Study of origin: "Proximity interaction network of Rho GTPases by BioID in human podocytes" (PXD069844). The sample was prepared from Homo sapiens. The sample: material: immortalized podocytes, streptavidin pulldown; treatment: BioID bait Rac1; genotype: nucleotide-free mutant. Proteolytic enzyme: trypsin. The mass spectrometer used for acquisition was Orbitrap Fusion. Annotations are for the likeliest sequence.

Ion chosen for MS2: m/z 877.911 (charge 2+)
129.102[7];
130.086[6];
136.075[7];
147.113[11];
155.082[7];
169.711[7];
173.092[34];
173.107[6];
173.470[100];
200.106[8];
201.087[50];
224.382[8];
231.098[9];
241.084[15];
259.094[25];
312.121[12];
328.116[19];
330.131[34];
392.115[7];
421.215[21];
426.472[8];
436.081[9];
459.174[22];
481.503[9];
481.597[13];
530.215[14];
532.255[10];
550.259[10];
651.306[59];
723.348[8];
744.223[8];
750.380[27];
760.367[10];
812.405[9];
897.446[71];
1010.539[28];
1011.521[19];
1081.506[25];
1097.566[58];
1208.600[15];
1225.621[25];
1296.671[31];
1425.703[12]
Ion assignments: 147.11 -> y1 +K, 421.22 -> y3 +C[+58.0055]I, 550.26 -> y4 +E, 651.31 -> y5 +T, 750.38 -> y6 +V, 897.45 -> y7 +F, 1010.54 -> y8 +L, 1097.57 -> y9 +S, 1225.62 -> y10 +Q, 1296.67 -> y11 +A, 1425.70 -> y12 +E, 201.09 -> b2 +AE, 330.13 -> b3 +E, 459.17 -> b4 +E, 530.22 -> b5 +A, 129.10 -> y1-H2O, 130.09 -> y1-NH3, 532.26 -> y4-H2O, 1208.60 -> y10-NH3, 312.12 -> b3-H2O, 173.09 -> a2, 200.11 -> AQ internal, 231.10 -> TE internal, 241.08 -> EE-H2O internal, 259.09 -> EE internal, 392.12 -> TEC[+58.0055] internal
Assignment: AEEEAQSLFVTEC[+58.0055]IK, 0.99
Modified residues: carboxymethylation on C13 | Calculated monoisotopic mass: 1753.8080 Da | Backbone bonds with an ion: 12 of 14 | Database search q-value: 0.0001 | Protein match: Dedicator of cytokinesis protein 9 (DOCK9, Q9BZ29) | Organism: Homo sapiens | Order taken from the database: A1-E2, C13-I14